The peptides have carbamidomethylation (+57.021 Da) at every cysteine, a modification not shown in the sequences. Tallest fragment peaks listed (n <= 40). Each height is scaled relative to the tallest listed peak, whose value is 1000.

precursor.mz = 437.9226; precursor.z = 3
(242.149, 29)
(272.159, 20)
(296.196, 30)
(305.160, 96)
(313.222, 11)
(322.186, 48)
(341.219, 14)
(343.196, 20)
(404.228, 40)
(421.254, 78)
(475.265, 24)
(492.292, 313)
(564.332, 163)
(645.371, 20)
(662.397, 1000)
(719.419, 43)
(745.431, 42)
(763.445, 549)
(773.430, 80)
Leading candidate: LQVIFGHLAASR
Certainty: possible, 45%
Other possibilities: -
Observed mass: 1310.746 Da
Peak assignments:
(242.149, 29) b2
(272.159, 20) none
(296.196, 30) none
(305.160, 96) none
(313.222, 11) a3
(322.186, 48) none
(341.219, 14) b3
(343.196, 20) none
(404.228, 40) y4
(421.254, 78) none
(475.265, 24) none
(492.292, 313) none
(564.332, 163) none
(645.371, 20) none
(662.397, 1000) none
(719.419, 43) none
(745.431, 42) none
(763.445, 549) none
(773.430, 80) none

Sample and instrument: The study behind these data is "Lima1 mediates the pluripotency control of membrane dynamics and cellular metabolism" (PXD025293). Taxon: Mus musculus. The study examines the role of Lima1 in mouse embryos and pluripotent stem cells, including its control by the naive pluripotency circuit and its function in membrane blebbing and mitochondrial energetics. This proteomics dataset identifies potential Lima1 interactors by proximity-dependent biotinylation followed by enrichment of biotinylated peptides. Experimental condition: treatment: proximity-dependent biotinylation of Lima1 interactors; extract: anti-biotin antibody enrichment of biotinylated peptides. Proteolysis: trypsin. Measured on timsTOF Pro. Fragments with a clear isotope pattern were recalculated as singly charged ions.